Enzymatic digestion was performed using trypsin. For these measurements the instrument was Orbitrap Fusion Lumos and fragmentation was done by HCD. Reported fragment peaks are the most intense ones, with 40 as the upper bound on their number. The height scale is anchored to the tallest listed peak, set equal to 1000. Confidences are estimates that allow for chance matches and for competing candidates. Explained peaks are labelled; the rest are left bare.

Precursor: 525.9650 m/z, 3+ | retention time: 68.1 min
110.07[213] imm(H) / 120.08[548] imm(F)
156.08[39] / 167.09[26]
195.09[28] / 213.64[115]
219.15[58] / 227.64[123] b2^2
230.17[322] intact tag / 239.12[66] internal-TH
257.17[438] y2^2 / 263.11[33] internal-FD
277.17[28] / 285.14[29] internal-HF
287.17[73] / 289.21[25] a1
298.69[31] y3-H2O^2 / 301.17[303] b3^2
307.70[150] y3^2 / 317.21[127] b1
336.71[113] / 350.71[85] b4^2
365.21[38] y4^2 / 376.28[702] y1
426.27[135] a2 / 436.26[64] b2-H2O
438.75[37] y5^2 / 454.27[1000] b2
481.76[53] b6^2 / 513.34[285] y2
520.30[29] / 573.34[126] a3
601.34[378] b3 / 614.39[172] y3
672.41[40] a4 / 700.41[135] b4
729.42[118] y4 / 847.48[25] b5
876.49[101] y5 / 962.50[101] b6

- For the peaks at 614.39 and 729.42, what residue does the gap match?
  It works out to 115.03, which fits aspartate (D) (residue mass 115.03).

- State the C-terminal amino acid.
  Residue: lysine (K).

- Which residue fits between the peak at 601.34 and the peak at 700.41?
  For a gap of 99.07, the match is valine (V), with residue mass 99.07.

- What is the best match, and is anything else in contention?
  [TMT6plex]-SHFVFDTHK[TMT6plex], 0.99